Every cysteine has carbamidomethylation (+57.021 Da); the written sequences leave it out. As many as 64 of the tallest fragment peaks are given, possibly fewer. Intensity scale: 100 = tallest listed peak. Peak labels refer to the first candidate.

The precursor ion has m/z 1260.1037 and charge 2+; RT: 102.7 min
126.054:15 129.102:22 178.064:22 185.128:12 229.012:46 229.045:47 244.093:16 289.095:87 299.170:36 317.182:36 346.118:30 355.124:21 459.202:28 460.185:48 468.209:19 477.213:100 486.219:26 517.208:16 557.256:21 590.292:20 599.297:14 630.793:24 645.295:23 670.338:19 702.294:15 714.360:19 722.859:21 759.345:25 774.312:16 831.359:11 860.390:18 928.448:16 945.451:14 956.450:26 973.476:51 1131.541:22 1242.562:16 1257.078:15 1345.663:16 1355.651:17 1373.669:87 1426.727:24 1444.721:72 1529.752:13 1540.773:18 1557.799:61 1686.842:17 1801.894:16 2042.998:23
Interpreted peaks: [(317.18, "y3"), (477.21, "y4"), (590.29, "y5"), (645.30, "b5"), (759.35, "b6"), (860.39, "b7"), (973.48, "b8"), (1131.54, "b10"), (630.79, "b11 2+"), (1373.67, "b12"), (1444.72, "b13"), (722.86, "b13 2+"), (1557.80, "b14"), (1686.84, "b15"), (1801.89, "b16"), (2043.00, "b18"), (299.17, "y3-H2O"), (459.20, "y4-H2O"), (460.19, "y4-NH3"), (956.45, "b8-NH3"), (1242.56, "b11-H2O"), (1355.65, "b12-H2O"), (1540.77, "b14-NH3"), (185.13, "internal IA"), (244.09, "internal DQ"), (289.10, "internal CQ"), (346.12, "internal CQG"), (486.22, "internal IEDQ"), (517.21, "internal WNTD")]
Peptide: KWNTDNTLGTEIAIEDQICQGL 99%
Matched intensity: 71%
Backbone bonds with an ion: 14 of 21
Observed mass: 2518.193 Da
Order not shown by the fragments: K1-D5, G9-T10, Q20-L22

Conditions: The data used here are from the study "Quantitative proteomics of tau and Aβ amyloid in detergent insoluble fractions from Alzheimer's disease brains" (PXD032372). The sample was obtained from Homo sapiens. Proteolytic enzyme: Lys-N. The instrument was Orbitrap Eclipse, and the fragmentation method was HCD.